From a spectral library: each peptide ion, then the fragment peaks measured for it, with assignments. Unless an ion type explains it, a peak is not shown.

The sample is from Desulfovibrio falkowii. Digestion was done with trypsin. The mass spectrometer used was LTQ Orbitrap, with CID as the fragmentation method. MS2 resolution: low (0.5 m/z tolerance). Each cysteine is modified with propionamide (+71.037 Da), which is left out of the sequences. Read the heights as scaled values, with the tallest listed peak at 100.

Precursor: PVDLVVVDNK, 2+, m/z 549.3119
{197.09, 7%} [b_2+]
{261.25, 10%} [y_2+]
{312.18, 11%} [b_3+]
{424.96, 30%} [b_4+]
{475.33, 50%} [y_4+]
{506.34, 22%} [b_5-H2O+]
{524.18, 35%} [b_5+]
{540.37, 29%} [prec-H2O++]
{574.20, 54%} [y_5+]
{623.39, 33%} [b_6+]
{673.12, 35%} [y_6+]
{722.37, 11%} [b_7+]
{837.68, 38%} [b_8+]
{901.44, 100%} [y_8+]
{902.50, 28%} [y_8+ M+1]
{1000.79, 15%} [y_9+]
{1001.75, 10%} [y_9+ M+1]
Estimated probability: 99%